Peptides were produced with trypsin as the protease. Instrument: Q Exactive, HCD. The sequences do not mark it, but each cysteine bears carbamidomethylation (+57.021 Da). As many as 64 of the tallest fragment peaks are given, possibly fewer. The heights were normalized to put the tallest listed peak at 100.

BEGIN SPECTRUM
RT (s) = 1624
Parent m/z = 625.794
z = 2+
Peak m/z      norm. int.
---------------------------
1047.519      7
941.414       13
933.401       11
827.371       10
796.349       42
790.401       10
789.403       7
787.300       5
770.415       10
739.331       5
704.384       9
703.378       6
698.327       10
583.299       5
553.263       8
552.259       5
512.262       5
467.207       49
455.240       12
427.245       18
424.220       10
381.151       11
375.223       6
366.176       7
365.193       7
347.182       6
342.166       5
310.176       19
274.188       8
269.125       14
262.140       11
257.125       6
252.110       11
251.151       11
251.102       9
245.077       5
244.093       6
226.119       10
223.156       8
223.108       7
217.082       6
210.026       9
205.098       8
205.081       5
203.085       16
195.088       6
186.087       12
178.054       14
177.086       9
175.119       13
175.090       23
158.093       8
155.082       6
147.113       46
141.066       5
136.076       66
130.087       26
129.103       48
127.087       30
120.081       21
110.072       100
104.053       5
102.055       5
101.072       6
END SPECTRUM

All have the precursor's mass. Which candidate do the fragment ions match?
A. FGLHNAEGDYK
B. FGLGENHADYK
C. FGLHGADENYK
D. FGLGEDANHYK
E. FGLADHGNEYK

FGLHGADENYK, candidate C. Match counts for b and y ions: 9 for A, 7 for B, 16 for C, 7 for D and 9 for E.

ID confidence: 99%
Fragment ions: y1 147.113; y2 310.176; y3 424.220; y4 553.263; y6 739.331; y7 796.349; y8 933.401; y8++ 467.207; y10++ 552.259; b2 205.098; b4 455.240; b5 512.262; b6 583.299; b7 698.327; b8 827.371; b9 941.414; y1-H2O 129.103; y1-NH3 130.087; a4 427.245; int. HG 195.088; int. DE-CO 217.082; int. LH-CO 223.156; int. EN 244.093; int. DE 245.077; int. LH 251.151; int. GLHG 365.193; int. HGAD 381.151; imm(E) 102.055; imm(H) 110.072; imm(F) 120.081; imm(Y) 136.076